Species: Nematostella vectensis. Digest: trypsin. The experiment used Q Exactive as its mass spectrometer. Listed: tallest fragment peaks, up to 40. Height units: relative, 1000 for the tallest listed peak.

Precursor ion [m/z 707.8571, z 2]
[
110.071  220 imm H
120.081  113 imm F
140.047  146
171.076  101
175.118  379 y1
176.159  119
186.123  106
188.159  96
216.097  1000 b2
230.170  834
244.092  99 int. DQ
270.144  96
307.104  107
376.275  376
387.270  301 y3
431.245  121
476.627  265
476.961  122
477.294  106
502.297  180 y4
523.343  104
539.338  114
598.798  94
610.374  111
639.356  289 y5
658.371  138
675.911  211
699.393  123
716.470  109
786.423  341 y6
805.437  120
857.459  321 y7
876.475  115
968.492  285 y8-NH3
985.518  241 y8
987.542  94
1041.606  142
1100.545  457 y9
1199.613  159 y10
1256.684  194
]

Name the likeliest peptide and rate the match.
TNVDQAFHDLVR, firm, 99%